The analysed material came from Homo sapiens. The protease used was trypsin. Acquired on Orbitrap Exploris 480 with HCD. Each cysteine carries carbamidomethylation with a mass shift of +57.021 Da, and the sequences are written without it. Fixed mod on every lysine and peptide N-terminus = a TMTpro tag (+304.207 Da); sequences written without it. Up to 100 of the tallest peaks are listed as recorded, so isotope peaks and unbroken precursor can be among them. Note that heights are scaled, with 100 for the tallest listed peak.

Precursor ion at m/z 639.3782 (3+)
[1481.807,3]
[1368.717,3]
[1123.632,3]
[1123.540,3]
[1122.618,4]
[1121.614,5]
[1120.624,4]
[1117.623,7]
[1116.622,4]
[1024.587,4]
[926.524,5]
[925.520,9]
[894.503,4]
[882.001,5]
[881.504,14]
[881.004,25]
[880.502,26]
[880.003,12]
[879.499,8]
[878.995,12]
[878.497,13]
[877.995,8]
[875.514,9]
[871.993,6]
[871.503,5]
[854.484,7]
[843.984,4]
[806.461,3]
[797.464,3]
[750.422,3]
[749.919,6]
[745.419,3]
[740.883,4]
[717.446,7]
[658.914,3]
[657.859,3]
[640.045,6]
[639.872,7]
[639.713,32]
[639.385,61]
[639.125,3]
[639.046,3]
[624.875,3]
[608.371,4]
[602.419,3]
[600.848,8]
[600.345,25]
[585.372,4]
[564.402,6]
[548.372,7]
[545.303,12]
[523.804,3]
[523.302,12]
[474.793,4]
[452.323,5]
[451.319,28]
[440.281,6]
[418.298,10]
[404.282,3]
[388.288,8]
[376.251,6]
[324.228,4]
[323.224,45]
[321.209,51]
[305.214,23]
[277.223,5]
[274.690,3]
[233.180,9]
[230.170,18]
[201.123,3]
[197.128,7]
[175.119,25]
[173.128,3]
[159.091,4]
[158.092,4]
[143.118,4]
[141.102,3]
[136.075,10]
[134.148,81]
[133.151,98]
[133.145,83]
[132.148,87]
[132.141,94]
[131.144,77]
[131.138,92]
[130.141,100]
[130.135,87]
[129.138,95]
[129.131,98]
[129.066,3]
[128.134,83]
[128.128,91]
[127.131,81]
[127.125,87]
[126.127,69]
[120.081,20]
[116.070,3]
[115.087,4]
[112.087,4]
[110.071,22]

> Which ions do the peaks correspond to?
130.141 is reporter, 133.151 is reporter, 129.131 is reporter, 129.138 is reporter, 132.141 is reporter, 131.138 is reporter, 128.128 is reporter, 132.148 is reporter, 130.135 is reporter, 127.125 is reporter, 133.145 is reporter, 128.134 is reporter, 127.131 is reporter, 134.148 is reporter, 131.144 is reporter, 126.127 is reporter, 175.119 is y1, 600.345 is y12^2, 305.214 is cleaved tag, 545.303 is y5, 418.298 is b1, 875.514 is b6, 925.520 is y9-NH3, 600.848 is y12^2 isotope, 854.484 is y8-NH3, 717.446 is b4, 749.919 is y15^2, 926.524 is y9-NH3 isotope, 871.503 is y8, 1024.587 is y10-NH3, 112.087 is Imm-R-NH3, 158.092 is y1-NH3, 1481.807 is y15-NH3, 1368.717 is y14-NH3, 657.859 is y13^2, 750.422 is y15^2 isotope, 602.419 is b3, 797.464 is y7-NH3

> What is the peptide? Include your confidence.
{"LLADSAVAGLRPVSSR": "almost certain"}

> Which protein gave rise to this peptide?
Golgi-associated kinase 1B (GASK1B, Q6UWH4), residues 226 to 241.